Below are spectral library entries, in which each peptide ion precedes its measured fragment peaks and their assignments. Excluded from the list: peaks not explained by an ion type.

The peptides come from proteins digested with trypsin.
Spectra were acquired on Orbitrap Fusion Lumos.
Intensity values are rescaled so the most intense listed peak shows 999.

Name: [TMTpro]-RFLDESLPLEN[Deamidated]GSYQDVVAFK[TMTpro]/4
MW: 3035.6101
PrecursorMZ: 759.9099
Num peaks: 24
136.076 196 Y immonium
299.698 82 y(2)++
305.214 81 whole tag
407.156 134 internal-YQD
418.751 115 b(4)++
451.320 784 y(1)
583.328 672 b(7)++
598.387 968 y(2)
669.425 999 y(3)
688.399 454 b(9)++
688.899 628 b(9)++ 13C
752.915 697 b(10)++
768.491 364 y(4)
810.433 252 b(11)++
810.935 457 b(11)++ 13C
838.942 178 b(12)++
882.459 249 b(13)++
882.960 386 b(13)++ 13C
1028.030 105 b(15)++
1035.540 132 b(6)-NH3
1036.546 161 y(16)++
1085.536 276 b(16)++
1086.035 587 b(16)++ 13C
1165.652 239 b(7)
Confidence: 98%

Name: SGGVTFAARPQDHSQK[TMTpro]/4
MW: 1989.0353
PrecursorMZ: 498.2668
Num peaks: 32
110.071 431 H immonium
145.061 549 b(2)
202.082 616 b(3)
214.118 87 internal-GGV
221.128 632 internal-TF-CO
225.098 76 internal-HS
240.134 77 internal-GVT-H2O
249.123 187 internal-TF
258.144 136 internal-GVT
273.156 333 a(4)
301.150 67 b(4)
305.214 191 whole tag
315.166 91 internal-GGVT
320.160 83 internal-TFA
341.148 113 internal-PQD
393.232 79 y(4)-H2O++
402.239 214 y(4)++
451.320 700 y(1)
481.264 238 y(10)+++
530.289 365 y(11)+++
563.971 887 y(12)+++
572.310 242 y(7)++
579.379 410 y(2)
666.410 724 y(3)
677.357 145 y(9)-NH3++
685.876 317 y(9)++
712.390 153 y(10)-H2O++
712.882 142 y(10)-NH3++
721.395 999 y(10)++
794.928 653 y(11)++
845.453 511 y(12)++
1143.615 71 y(7)
Confidence: 99%

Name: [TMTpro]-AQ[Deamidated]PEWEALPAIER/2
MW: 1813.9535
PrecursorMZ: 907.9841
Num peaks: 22
175.118 295 y(1)
282.182 94 internal-ALP
305.214 147 whole tag
348.255 126 a(1)
376.251 605 b(1)
411.223 110 internal-EALP
477.298 168 a(2)
505.293 999 b(2)
542.223 109 internal-Q[Deamidated]PEW
568.307 240 y(5)-NH3
585.335 458 y(5)
613.263 99 internal-PEWEA
731.388 263 b(4)
769.458 386 y(7)
898.495 89 y(8)
1046.505 118 b(6)
1084.579 271 y(9)
1085.583 366 y(9) 13C
1117.543 207 b(7)
1230.638 111 b(8)
1310.671 670 y(11)
1439.703 85 y(12)
Confidence: 99%